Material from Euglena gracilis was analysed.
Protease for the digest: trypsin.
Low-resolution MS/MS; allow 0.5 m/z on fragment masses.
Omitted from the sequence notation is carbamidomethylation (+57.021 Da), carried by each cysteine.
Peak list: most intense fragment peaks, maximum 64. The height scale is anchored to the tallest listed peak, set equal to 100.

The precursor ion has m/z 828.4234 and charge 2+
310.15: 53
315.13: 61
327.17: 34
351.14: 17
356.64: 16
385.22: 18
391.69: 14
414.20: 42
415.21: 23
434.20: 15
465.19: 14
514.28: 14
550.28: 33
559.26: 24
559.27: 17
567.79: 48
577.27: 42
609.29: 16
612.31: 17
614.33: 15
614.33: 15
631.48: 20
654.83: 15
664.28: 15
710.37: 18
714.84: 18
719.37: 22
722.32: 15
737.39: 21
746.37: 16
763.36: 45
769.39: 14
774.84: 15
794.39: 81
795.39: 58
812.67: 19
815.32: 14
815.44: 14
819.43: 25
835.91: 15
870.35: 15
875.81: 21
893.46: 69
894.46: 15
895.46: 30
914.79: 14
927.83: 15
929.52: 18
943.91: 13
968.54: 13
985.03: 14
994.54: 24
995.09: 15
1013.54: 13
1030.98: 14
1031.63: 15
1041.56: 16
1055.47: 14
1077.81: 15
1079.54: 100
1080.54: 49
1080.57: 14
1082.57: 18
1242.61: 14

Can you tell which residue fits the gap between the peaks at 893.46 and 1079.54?
A residue mass of 186.08, that of tryptophan (W), matches the observed gap of 186.08.

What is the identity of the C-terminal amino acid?
K = lysine.

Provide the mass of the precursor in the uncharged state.
Evaluating 2 × (m/z − 1.00728) gives 1654.832 Da.

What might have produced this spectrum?
VLNSYWVNADAIYK
Reliability: firm
Could also be: nothing close

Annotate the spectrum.
310.15 (y2+), 327.17 (b3+), 414.20 (b4+), 559.26 (b5-H2O+), 577.27 (b5+), 609.29 (y5+), 722.32 (y12++), 746.37 (b6-NH3+), 763.36 (b6+), 794.39 (y7+), 819.43 (p-H2O++), 893.46 (y8+), 894.46 (y8+ 13C), 1079.54 (y9+), 1080.54 (y9+ 13C), 1242.61 (y10+)

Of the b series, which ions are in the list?
b3, b4, b5 and b6.

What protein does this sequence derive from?
Ribosomal protein L15 (A0A7L5NT13), residues 115 to 128.

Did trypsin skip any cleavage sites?
No site was missed.